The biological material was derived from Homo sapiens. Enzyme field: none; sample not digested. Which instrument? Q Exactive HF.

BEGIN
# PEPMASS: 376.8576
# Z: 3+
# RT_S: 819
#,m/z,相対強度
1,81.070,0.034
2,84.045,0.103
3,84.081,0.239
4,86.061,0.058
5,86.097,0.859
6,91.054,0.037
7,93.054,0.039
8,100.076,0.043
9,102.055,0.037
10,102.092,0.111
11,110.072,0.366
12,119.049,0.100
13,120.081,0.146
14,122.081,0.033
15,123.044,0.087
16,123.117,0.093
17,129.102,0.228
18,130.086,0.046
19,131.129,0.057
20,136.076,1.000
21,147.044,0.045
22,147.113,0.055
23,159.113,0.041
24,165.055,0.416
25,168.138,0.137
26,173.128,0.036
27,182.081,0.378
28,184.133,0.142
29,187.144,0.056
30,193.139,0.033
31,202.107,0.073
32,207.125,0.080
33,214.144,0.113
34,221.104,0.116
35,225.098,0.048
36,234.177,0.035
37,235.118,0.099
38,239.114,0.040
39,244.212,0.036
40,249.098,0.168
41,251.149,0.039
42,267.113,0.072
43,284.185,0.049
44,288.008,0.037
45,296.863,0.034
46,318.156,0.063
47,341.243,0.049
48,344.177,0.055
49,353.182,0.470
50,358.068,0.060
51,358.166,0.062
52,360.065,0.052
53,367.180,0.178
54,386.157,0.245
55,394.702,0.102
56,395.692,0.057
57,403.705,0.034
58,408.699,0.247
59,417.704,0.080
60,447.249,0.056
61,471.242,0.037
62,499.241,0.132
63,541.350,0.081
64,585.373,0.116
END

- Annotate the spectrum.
  84.045,a1
86.097,imm(L/I)
110.072,imm(H)
136.076,imm(Y)
182.081,y1
207.125,int. PH-CO
221.104,a2
235.118,int. PH
239.114,int. HT
249.098,b2
251.149,int. HL
358.166,a3
367.180,b6++
386.157,b3
408.699,b7-H2O++
417.704,b7++
471.242,a4
499.241,b4

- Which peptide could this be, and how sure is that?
  [Gln->pyro-Glu]-QHHLPHTIY
Est. probability: 99%

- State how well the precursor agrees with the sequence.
  Compared with the calculated m/z (376.8577), the error amounts to -0.2 ppm.

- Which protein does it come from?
  Fibronectin type III domain-containing protein 3B (FNDC3B, Q53EP0), residues 158 to 166.

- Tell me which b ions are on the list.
  b2, b3, b4, b6 and b7.

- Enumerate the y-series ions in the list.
  y1.